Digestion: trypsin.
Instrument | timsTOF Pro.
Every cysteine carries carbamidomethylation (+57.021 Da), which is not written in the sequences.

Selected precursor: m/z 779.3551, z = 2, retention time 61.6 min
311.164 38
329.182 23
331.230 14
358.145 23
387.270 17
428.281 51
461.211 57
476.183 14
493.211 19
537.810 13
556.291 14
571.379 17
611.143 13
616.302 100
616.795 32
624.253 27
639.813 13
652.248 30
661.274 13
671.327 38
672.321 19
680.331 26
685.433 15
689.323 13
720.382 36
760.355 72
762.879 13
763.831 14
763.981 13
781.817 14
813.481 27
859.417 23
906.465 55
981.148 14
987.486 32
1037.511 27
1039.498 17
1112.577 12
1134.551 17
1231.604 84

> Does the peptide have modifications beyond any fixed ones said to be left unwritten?
No.

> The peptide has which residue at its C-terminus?
The residue is lysine (K).

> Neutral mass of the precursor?
1556.696 Da, where the mass equals 2 times (m/z − 1.00728).

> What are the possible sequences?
{"GGWGYMWEYPIAK": "99%"}

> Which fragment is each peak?
| m/z | ion |
|---|---|
| 331.230 | y3+ |
| 358.145 | b4+ |
| 428.281 | y4+ |
| 624.253 | a6+ |
| 652.248 | b6+ |
| 720.382 | y6+ |
| 906.465 | y7+ |
| 1037.511 | y8+ |

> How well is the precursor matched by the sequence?
The computed m/z is 779.3634; the error is therefore -10.6 ppm.